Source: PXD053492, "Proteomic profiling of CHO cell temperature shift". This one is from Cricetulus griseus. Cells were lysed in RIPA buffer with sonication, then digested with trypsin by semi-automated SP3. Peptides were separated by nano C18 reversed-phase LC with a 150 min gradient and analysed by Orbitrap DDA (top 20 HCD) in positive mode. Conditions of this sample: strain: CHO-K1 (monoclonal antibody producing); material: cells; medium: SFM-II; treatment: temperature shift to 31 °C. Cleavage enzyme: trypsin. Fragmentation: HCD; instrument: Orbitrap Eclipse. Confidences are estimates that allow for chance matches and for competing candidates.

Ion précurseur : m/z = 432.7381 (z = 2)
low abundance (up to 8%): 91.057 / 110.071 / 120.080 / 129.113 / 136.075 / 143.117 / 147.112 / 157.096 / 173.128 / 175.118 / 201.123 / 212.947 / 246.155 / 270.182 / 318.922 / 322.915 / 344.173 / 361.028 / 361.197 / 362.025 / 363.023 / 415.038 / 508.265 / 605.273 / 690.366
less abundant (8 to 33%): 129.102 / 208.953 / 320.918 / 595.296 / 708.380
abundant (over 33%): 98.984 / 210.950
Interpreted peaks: 120.080 -> immonium F, 129.102 -> a2, 129.113 -> immonium R, 157.096 -> b2, 175.118 -> y1, 270.182 -> b3, 344.173 -> y2-NH3, 361.197 -> y2, 508.265 -> y3, 595.296 -> y4, 708.380 -> y5
Best candidate: GVLSFWR, 99%
Chemical formula: C42H61N11O9 | Precursor error: -4.3 ppm | Bond coverage: 5 of 6 | Peptide ends: one end was not made by the enzyme | Stretches of unproven order: G1-V2